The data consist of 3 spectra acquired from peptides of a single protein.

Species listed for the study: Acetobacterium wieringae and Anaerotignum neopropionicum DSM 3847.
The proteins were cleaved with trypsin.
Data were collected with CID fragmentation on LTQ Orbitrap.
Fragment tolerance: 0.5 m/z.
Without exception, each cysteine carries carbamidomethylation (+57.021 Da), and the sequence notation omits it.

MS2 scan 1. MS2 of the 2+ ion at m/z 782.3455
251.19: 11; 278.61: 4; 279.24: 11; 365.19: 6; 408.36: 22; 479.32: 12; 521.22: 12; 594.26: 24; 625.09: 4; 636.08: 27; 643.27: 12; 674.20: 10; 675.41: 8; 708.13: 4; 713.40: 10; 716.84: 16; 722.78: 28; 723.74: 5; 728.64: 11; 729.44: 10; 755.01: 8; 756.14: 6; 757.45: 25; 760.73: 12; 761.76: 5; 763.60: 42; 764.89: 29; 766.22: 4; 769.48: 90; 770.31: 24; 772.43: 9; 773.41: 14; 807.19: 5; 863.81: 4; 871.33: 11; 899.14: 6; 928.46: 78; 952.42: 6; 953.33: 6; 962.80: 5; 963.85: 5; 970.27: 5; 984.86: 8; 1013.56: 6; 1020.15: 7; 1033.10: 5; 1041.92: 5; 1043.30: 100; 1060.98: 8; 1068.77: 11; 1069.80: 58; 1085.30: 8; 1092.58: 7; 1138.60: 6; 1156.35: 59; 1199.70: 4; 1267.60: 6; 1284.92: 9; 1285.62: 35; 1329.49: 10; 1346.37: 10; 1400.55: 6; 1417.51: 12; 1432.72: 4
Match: MFELDGNYDNFAK [secure]
Annotated peaks: a2 251.19 | b2 279.24 | y3 365.19 | b3 408.36 | y4 479.32 | b4 521.22 | y5 594.26 | b5 636.08 | y11(2+) 643.27 | y12(2+) 716.84 | y6 757.45 | precursor-H2O(2+) 773.41 | b7 807.19 | y7 871.33 | y8 928.46 | b8-H2O 952.42 | b8 970.27 | y9 1043.30 | b9 1085.30 | y10-H2O 1138.60 | y10 1156.35 | y11-H2O 1267.60 | y11 1285.62 | b11-NH3 1329.49 | b11 1346.37 | b12-NH3 1400.55 | b12 1417.51 | y12 1432.72

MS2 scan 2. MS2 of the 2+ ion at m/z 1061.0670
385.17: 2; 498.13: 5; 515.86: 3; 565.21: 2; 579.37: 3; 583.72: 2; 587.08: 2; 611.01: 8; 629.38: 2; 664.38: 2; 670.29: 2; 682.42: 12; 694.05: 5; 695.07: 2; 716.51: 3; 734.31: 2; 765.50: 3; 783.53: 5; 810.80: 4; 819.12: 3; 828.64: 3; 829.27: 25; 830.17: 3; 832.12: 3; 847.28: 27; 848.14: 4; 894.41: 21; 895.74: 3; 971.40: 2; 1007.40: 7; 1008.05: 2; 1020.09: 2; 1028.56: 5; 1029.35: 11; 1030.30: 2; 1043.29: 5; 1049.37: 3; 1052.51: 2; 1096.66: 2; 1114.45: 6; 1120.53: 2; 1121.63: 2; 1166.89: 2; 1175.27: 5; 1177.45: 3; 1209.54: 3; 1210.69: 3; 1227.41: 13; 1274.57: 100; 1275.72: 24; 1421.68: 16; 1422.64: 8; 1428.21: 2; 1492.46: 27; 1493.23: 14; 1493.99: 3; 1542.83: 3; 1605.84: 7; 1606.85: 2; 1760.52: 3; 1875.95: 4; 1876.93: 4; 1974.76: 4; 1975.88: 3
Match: SISDLIAM(+15.99)PGLISLDFADVK [secure]
Annotated peaks: b4-H2O 385.17 | b5-H2O 498.13 | y5 579.37 | b6-H2O 611.01 | b7-H2O 682.42 | y6 694.05 | y6+i 695.07 | b8-H2O 829.27 | b8-H2O+i 830.17 | b8 847.28 | b8+i 848.14 | y8 894.41 | y9 1007.40 | b11 1114.45 | y10 1120.53 | y11 1177.45 | b12-H2O 1209.54 | b12 1227.41 | y12 1274.57 | y12+i 1275.72 | y13 1421.68 | y13+i 1422.64 | y14 1492.46 | b15 1542.83 | y15 1605.84 | y15+i 1606.85 | b18 1875.95 | b18+i 1876.93 | b19 1974.76 | b19+i 1975.88

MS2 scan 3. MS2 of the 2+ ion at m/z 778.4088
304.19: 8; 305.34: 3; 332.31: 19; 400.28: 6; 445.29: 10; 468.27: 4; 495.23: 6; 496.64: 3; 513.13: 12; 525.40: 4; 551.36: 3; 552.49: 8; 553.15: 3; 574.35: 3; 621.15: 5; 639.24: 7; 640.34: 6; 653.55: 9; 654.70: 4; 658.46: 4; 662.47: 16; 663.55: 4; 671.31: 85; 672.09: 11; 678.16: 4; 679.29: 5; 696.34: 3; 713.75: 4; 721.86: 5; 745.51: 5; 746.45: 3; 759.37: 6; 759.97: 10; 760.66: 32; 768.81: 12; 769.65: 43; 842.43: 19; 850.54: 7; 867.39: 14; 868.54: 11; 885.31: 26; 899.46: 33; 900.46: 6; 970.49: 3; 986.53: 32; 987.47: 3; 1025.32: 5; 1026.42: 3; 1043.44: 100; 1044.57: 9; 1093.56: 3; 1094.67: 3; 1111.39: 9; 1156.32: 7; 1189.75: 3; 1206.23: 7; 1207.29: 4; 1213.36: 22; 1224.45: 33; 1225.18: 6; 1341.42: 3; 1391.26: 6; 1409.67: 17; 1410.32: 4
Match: ITQGLGSGGNPEIGQK [secure]
Annotated peaks: y3 332.31 | b4 400.28 | y4 445.29 | b5-H2O 495.23 | b5 513.13 | b6-H2O 552.49 | b6-NH3 553.15 | y5 574.35 | b7-H2O 639.24 | y14-H2O(2+) 662.47 | y6 671.31 | b8-H2O 696.34 | y15(2+) 721.86 | precursor-H2O(2+) 769.65 | y8 842.43 | b10-H2O 867.39 | b10 885.31 | y9 899.46 | y9+i 900.46 | y10 986.53 | y10+i 987.47 | y11-H2O 1025.32 | y11 1043.44 | y11+i 1044.57 | b12-H2O 1093.56 | b12 1111.39 | y13 1213.36 | b13 1224.45 | b15 1409.67

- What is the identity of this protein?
  Cell division protein FtsZ (ftsZ, A0A1F2PHG6, Acetobacterium wieringae).

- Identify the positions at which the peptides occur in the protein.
  MFELDGNYDNFAK (1-13), ITQGLGSGGNPEIGQK (65-80), SISDLIAMPGLISLDFADVK (196-215).

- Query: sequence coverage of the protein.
  14% of the sequence (49 out of 350 residues).